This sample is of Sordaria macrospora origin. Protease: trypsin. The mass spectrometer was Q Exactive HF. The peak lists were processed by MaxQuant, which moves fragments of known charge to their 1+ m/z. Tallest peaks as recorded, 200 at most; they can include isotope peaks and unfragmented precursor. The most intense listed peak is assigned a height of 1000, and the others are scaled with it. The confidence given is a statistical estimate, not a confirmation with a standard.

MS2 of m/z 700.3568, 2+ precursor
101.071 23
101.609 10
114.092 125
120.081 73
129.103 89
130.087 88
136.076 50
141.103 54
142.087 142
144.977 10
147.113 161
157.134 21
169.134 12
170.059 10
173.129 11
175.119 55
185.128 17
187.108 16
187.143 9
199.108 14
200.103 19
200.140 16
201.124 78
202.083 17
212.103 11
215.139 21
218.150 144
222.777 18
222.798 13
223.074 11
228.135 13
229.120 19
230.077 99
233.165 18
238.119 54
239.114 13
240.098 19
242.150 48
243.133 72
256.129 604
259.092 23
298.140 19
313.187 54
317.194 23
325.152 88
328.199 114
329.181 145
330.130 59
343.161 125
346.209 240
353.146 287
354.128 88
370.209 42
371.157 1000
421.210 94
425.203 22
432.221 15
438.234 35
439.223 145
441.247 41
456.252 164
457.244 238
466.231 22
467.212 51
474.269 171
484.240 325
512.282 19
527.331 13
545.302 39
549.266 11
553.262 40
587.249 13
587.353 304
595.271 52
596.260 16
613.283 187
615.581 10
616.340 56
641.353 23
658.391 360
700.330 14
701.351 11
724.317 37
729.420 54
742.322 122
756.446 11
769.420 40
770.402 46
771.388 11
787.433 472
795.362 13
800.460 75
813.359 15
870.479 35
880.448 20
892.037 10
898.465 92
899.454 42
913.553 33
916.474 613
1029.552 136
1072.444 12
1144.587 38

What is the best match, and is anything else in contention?
[Formyl]-LNDLEEALQQAK
Assignment confidence: 0.85
Could also be: n/a

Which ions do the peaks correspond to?
101.071 [imm Q], 114.092 [a1], 129.103 [y1-H2O], 130.087 [y1-NH3], 142.087 [b1], 147.113 [y1], 157.134 [internal AL-CO], 185.128 [internal AL], 200.103 [internal QA], 200.140 [y2-H2O], 201.124 [y2-NH3], 202.083 [internal ND-CO], 215.139 [internal LE-CO], 218.150 [y2], 228.135 [a2], 229.120 [internal DL], 230.077 [internal ND], 238.119 [b2-H2O], 242.150 [internal LQ], 243.133 [internal LE], 256.129 [b2], 259.092 [internal EE], 313.187 [internal ALQ], 328.199 [y3-H2O], 329.181 [y3-NH3], 330.130 [internal EEA], 343.161 [a3], 346.209 [y3], 353.146 [b3-H2O], 354.128 [b3-NH3], 370.209 [internal LQQ], 371.157 [b3], 441.247 [internal ALQQ], 457.244 [y4-NH3], 466.231 [b4-H2O], 467.212 [b4-NH3], 474.269 [y4], 484.240 [b4], 587.353 [y5], 595.271 [b5-H2O], 596.260 [b5-NH3], 613.283 [b5], 658.391 [y6], 724.317 [b6-H2O], 742.322 [b6], 769.420 [y7-H2O], 770.402 [y7-NH3], 787.433 [y7], 813.359 [b7], 898.465 [y8-H2O], 899.454 [y8-NH3], 916.474 [y8], 1029.552 [y9], 1144.587 [y10]

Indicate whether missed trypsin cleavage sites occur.
The peptide contains none.